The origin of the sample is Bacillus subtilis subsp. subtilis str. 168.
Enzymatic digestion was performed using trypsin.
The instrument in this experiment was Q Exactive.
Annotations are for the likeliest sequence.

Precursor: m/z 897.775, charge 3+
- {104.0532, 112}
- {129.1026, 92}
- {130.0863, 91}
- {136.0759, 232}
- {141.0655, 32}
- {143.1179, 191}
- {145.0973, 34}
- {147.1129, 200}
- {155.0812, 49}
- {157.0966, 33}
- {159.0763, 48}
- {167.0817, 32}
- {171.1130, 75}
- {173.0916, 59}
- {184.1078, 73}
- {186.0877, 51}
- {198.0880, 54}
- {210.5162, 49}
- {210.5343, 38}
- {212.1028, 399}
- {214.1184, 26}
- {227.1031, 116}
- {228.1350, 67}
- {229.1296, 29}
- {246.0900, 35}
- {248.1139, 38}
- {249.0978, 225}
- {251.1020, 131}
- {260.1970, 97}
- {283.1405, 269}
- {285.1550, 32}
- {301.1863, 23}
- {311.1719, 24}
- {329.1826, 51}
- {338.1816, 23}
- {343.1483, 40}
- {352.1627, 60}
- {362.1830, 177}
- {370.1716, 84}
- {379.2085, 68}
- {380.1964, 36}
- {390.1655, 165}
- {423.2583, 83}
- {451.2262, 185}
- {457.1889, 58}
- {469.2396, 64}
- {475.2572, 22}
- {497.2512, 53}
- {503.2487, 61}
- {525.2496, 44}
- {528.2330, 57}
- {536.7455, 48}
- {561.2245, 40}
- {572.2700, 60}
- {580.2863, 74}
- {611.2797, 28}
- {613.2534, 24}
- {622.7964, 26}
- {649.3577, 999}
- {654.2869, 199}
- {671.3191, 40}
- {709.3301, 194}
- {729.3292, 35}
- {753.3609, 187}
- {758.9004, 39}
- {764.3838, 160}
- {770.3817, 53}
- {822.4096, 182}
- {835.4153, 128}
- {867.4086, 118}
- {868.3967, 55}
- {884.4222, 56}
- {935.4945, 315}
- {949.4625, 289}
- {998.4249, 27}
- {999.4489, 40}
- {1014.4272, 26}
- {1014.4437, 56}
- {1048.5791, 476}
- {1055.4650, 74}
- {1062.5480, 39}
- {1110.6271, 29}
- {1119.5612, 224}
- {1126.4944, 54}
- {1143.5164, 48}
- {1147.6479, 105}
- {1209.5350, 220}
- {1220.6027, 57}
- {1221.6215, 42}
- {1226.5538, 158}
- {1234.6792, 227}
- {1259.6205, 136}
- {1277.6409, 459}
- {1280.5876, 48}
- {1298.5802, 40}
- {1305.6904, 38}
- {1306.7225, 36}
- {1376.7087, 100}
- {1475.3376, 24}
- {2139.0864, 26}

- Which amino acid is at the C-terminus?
  K (lysine).

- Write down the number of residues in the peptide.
  Residue count: 25.

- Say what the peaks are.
  y5 at 649.3577; y12 at 1277.6409; y8 at 949.4625; immonium Y at 136.0759; b2-NH3 at 249.0978; y10 at 1119.5612; y1 at 147.1129; b5-NH3 at 654.2869; int AV-CO at 143.1179; b6-NH3 at 753.3609; b3-NH3 at 362.1830; int PEY at 390.1655; y6 at 764.3838; b11-H2O at 1226.5538; y12-H2O at 1259.6205; y7 at 835.4153; b7-NH3 at 867.4086; int PE at 227.1031; immonium M at 104.0532; y13 at 1376.7087; y2 at 260.1970; y1-H2O at 129.1026; y1-NH3 at 130.0863; y3 at 423.2583; int AV at 171.1130; b9-NH3 at 1055.4650; b3 at 379.2085; int LN at 228.1350; int PEYI at 503.2487; b10^2+ at 572.2700; int AT at 173.0916; y11 at 1220.6027; b9-NH3^2+ at 528.2330; b7 at 884.4222; b10-NH3 at 1126.4944; b6 at 770.3817; int TAVG at 329.1826; int NA at 186.0877; int AT-H2O at 155.0812; int GT at 159.0763; b10 at 1143.5164; b9^2+ at 536.7455; b4-NH3 at 525.2496; b12-NH3 at 1298.5802; b5 at 671.3191; y9 at 1062.5480; b2-H2O at 248.1139; int NM at 246.0900; int AT-CO at 145.0973; int VG at 157.0966; int GT-H2O at 141.0655; int GLN at 285.1550; b8-NH3 at 998.4249; int VN at 214.1184; b11^2+ at 622.7964

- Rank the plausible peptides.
  QHLYEVNMGATAVGTGLNADPEYIK
Certainty: confident, 99%

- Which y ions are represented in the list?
  y1, y2, y3, y5, y6, y7, y8, y9, y10, y11, y12 and y13.

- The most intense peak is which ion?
  Ion: y5. m/z: 649.3577. Corresponds to the last 5 residues (PEYIK), charge 1+.

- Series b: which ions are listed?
  b3, b5, b6, b7, b9, b10 and b11.